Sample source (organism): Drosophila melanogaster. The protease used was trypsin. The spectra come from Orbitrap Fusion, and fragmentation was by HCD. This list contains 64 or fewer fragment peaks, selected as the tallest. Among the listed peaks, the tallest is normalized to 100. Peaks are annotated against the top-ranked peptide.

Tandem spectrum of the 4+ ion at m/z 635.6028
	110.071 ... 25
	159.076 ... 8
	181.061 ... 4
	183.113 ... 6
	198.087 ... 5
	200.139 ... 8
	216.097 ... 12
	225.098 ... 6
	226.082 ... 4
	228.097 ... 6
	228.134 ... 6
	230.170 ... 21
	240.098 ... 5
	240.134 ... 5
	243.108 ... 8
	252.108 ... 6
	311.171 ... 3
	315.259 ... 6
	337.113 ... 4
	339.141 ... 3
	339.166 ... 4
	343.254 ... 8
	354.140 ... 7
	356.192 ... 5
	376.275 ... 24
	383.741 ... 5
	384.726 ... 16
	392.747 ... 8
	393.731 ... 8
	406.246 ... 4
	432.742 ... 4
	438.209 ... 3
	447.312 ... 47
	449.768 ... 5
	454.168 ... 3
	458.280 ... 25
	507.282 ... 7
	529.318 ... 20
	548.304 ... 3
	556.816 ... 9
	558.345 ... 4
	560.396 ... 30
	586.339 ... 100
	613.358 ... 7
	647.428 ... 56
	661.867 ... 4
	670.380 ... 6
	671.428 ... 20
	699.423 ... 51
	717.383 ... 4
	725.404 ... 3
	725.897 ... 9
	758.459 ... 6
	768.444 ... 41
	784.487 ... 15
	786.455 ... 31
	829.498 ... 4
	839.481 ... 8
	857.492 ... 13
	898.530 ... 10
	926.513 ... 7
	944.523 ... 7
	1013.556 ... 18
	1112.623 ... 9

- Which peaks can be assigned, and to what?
  376.275: y1 +K[TMT6plex]; 447.312: y2 +A; 560.396: y3 +I; 647.428: y4 +S; 784.487: y5 +H; 392.747: y5^2; 898.530: y6 +N; 449.768: y6^2; 1013.556: y7 +D; 507.282: y7^2; 1112.623: y8 +V; 556.816: y8^2; 613.358: y9^2 +L; 670.380: y10^2 +N; 343.254: b1 +[TMT6plex]-I; 458.280: b2 +D; 529.318: b3 +A; 586.339: b4 +G; 699.423: b5 +L; 786.455: b6 +S; 857.492: b7 +A; 944.523: b8 +S; 383.741: y5-H2O^2; 548.304: y8-NH3^2; 661.867: y10-NH3^2; 725.404: y11-H2O^2; 725.897: y11-NH3^2; 768.444: b6-H2O; 839.481: b7-H2O; 926.513: b8-H2O; 315.259: a1; 558.345: a4; 671.428: a5; 758.459: a6; 829.498: a7; 159.076: internal SA; 198.087: internal SQ-H2O; 200.139: internal NL-CO; 216.097: internal SQ; 225.098: internal HS; 228.134: internal NL; 243.108: internal QN; 252.108: internal NH; 339.141: internal NHS; 356.192: internal QNL; 454.168: internal DNHS; 110.071: imm(H); 230.170: intact tag

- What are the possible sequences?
  [TMT6plex]-IDAGLSASQQNLVDNHSIAK[TMT6plex] (99%)

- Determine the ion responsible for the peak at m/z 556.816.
  The peak at m/z 556.816 is the ion y8^2, which here means the last 8 residues (VDNHSIAK), charge 2+.

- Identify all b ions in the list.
  b1, b2, b3, b4, b5, b6, b7 and b8.